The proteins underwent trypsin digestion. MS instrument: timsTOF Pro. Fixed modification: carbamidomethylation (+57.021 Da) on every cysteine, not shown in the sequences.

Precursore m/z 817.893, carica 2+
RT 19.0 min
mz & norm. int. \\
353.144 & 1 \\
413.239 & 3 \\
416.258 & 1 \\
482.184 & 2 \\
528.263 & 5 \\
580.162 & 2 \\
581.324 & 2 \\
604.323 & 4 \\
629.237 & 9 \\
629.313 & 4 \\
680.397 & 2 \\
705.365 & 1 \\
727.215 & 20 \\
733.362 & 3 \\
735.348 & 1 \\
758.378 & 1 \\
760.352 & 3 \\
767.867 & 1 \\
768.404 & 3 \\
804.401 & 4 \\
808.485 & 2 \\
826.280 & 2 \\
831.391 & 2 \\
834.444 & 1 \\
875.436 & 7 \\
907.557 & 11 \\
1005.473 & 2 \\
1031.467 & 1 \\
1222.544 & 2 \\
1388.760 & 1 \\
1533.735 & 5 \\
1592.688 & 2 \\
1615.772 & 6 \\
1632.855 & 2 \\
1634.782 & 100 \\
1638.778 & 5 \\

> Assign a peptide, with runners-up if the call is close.
TPTLDTMAAEGMQLR (very strong, 99%)

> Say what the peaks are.
parent: 1634.782
y8: 875.436
y14: 1533.735
b5: 528.263
y7: 804.401
y5: 604.323
b6: 629.313
b7: 760.352
y6: 733.362
b4: 413.239
b8: 831.391
y11: 1222.544
b10: 1031.467
y3: 416.258